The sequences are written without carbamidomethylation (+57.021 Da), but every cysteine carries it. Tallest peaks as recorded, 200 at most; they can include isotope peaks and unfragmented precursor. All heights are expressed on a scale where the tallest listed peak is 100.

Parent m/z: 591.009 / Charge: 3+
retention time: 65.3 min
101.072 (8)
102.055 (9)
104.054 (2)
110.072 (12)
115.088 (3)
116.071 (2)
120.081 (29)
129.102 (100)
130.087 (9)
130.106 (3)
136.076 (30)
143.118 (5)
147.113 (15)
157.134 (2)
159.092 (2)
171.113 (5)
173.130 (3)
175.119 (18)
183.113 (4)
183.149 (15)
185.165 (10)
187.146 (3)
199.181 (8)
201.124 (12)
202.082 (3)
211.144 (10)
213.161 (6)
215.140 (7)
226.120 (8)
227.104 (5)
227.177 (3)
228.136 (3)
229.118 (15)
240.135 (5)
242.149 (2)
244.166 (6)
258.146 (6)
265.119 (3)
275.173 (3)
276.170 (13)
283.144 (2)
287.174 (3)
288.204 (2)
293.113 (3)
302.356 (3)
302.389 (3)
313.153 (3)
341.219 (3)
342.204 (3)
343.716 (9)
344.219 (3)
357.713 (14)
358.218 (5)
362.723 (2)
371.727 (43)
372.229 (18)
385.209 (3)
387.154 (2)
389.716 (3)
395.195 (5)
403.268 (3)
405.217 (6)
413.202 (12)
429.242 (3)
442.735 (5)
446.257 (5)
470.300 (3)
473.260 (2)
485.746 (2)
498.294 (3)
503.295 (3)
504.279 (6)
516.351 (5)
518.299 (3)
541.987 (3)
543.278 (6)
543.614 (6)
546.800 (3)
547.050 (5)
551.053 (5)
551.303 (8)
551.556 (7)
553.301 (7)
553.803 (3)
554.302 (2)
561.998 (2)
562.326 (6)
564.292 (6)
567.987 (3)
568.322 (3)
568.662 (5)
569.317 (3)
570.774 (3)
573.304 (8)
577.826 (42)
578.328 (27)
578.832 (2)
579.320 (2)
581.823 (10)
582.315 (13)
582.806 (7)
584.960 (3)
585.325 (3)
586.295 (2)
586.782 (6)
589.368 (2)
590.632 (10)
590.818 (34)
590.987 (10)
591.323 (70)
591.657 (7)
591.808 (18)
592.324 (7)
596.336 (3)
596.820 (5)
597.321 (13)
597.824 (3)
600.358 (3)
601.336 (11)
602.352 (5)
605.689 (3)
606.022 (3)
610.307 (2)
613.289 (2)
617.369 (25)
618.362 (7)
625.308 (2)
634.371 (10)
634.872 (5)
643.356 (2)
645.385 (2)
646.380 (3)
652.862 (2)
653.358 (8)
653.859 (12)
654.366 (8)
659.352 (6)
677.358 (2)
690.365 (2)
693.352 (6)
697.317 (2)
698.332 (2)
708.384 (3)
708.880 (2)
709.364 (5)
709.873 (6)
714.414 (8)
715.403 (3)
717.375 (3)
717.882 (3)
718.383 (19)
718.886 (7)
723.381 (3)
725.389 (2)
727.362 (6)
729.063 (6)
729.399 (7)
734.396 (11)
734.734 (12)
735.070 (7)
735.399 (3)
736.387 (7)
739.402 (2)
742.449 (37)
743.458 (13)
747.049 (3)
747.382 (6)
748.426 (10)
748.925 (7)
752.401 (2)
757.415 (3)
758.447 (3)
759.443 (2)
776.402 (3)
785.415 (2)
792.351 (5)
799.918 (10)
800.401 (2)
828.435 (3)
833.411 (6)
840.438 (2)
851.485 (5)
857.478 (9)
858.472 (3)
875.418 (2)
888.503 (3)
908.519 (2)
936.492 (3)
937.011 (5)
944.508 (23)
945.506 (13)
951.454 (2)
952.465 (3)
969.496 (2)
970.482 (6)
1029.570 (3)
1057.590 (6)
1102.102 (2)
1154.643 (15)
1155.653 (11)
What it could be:
1. FKEVIPISDPELKQK	0.90
Elemental formula: C82H135N19O24 | Calculated monoisotopic mass: 1769.9927 Da | Species: Homo sapiens | Order not fixed by the main ion series: none
Fragment assignments:
imm. Q: 101.072
imm. E: 102.055
imm. F: 120.081
y1-H2O: 129.102
y1-NH3: 130.087
y1-H2O 13C: 130.106
y1: 147.113
y2-NH3: 258.146
y2: 275.173
b2: 276.170
internal-EVI: 342.204
b6++: 357.713
b6++ 13C: 358.218
y6-H2O++: 362.723
y6++: 371.727
y6++ 13C: 372.229
y3: 403.268
b3: 405.217
internal-PISD: 413.202
y7++: 429.242
internal-KEVI: 470.300
b4: 504.279
y4: 516.351
y14+++: 541.987
y10-NH3++: 569.317
y10++: 577.826
y10++ 13C: 578.328
y10++ 13C2: 578.832
precursor-NH3+++: 585.325
a5: 589.368
b5: 617.369
y11++: 634.371
y11++ 13C: 634.872
y5: 645.385
b6: 714.414
y6: 742.449
y6 13C: 743.458
y13++: 748.426
y13++ 13C: 748.925
y7-NH3: 840.438
y7: 857.478
y8: 944.508
y8 13C: 945.506
b9: 1029.570
y9: 1057.590
y10: 1154.643
y10 13C: 1155.653

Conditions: The sample derives from Homo sapiens. Conditions of this sample: material: cultured breast cancer cells. enzyme=trypsin. Fragmented by HCD.